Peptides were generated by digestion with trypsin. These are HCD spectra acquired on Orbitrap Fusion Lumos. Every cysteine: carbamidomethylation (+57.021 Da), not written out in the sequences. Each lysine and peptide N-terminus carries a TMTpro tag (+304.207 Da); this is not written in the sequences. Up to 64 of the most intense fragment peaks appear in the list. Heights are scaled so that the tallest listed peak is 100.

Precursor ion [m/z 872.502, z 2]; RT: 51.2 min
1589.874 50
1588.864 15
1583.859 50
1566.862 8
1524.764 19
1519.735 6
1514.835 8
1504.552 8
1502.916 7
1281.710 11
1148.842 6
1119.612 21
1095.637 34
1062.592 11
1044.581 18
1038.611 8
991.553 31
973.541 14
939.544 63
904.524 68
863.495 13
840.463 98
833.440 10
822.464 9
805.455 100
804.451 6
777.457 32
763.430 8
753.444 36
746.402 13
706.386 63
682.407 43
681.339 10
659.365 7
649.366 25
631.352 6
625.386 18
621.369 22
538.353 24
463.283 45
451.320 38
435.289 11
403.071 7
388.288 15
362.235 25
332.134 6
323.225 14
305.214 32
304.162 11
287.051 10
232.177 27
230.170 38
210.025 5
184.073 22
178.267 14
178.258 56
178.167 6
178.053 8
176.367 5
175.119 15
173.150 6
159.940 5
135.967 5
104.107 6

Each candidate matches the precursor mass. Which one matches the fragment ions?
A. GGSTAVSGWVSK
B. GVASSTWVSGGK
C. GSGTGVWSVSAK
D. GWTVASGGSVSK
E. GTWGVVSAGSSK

E, i.e. GTWGVVSAGSSK.

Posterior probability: 99%
Matched peaks:
451.320	y1
538.353	y2
625.386	y3
682.407	y4
753.444	y5
939.544	y7
1038.611	y8
1095.637	y9
1281.710	y10
362.235	b1
463.283	b2
649.366	b3
706.386	b4
805.455	b5
904.524	b6
991.553	b7
1062.592	b8
1119.612	b9
822.464	y6-H2O
631.352	b3-H2O
973.541	b7-H2O
1044.581	b8-H2O
435.289	a2
621.369	a3
777.457	a5
863.495	precursor-H2O²⁺
305.214	intact tag